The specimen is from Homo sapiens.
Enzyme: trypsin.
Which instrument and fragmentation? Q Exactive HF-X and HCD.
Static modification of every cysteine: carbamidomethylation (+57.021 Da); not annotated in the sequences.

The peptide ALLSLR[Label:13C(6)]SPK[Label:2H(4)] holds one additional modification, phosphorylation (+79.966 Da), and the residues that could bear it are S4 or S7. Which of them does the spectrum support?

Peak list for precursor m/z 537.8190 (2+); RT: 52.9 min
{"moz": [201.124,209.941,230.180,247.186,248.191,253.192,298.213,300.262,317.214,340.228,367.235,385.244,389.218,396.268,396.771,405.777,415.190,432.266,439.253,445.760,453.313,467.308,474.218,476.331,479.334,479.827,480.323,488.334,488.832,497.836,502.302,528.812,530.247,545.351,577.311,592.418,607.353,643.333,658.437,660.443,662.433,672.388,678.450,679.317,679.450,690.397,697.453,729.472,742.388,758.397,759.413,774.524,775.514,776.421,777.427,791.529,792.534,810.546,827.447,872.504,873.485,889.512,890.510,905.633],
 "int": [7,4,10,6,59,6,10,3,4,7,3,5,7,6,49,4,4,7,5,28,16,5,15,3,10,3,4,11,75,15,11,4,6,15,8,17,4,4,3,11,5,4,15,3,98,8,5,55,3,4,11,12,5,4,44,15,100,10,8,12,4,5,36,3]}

The position is S7, as in ALLSLR[Label:13C(6)]S[Phospho]PK[Label:2H(4)]. The evidence from b4 at 385.244, y4 at 577.311 and y5 at 690.397 fits S7 and not S4.

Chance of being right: 99%
Peak labels: 201.12 int. LS, 230.18 y2-H2O, 248.19 y2, 298.21 b3, 317.21 y3-H3PO4, 340.23 y6-H3PO4++, 367.24 b4-H2O, 385.24 b4, 389.22 y6++, 396.77 y7-H3PO4++, 415.19 y3, 445.76 y7++, 453.31 y8-H3PO4++, 476.33 int. LSLR[Label:13C(6)], 479.33 y4-H3PO4, 480.32 b5-H2O, 488.83 parent-H3PO4++, 502.30 y8++, 528.81 parent-H2O++, 530.25 int. SLR[Label:13C(6)]S[Phospho], 577.31 y4, 592.42 y5-H3PO4, 672.39 y5-H2O, 679.45 y6-H3PO4, 690.40 y5, 729.47 b7-H3PO4, 759.41 y6-H2O, 777.43 y6, 792.53 y7-H3PO4, 827.45 b7, 872.50 y7-H2O, 873.49 y7-NH3, 890.51 y7